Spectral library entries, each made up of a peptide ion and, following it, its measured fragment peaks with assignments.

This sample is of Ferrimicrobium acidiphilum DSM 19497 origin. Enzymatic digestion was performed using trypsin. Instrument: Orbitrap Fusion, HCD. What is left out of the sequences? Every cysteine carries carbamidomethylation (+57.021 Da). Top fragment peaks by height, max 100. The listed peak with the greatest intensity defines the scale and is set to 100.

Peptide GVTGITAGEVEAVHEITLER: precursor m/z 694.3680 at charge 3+
157.097, 5% "b2" / 173.381, 2% / 173.399, 13% / 175.119, 1% "y1" / 215.139, 1% "int IT" / 215.320, 1%
258.145, 4% "b3" / 272.161, 2% "int TGI" / 297.157, 7% "b4-H2O" / 315.167, 5% "b4" / 323.065, 1% / 326.208, 2%
329.183, 2% / 359.157, 1% "int TAGE" / 373.210, 2% "int TGIT" / 383.232, 1% / 400.256, 8% "a5" / 410.242, 2% "b5-H2O"
412.225, 1% / 428.252, 6% "b5" / 430.231, 1% / 440.211, 1% / 444.240, 1% / 518.292, 2% "y4"
529.297, 2% "b6" / 534.290, 2% / 572.348, 1% / 582.323, 3% "b7-H2O" / 598.820, 4% "y10++" / 600.331, 2% "b7"
631.377, 3% "y5" / 636.335, 5% / 642.680, 2% / 648.352, 6% "y11++" / 688.364, 9% "precursor-H2O+++" / 712.874, 3% "y12++"
739.364, 2% / 741.384, 39% "y13++" / 757.371, 1% / 760.422, 5% "y6" / 776.903, 33% "y14++" / 818.425, 3% "y15-H2O++"
827.427, 100% "y15++" / 832.435, 1% / 883.967, 8% "y16++" / 897.479, 15% "y7" / 903.976, 2% / 912.479, 26% "y17++"
954.496, 2% "y18-NH3++" / 963.002, 27% "y18++" / 996.548, 9% "y8" / 1067.584, 7% "y9" / 1196.626, 9% "y10" / 1295.691, 5% "y11"
1296.665, 2% / 1481.759, 3% "y13" / 1482.720, 2%
Conf.: 0.99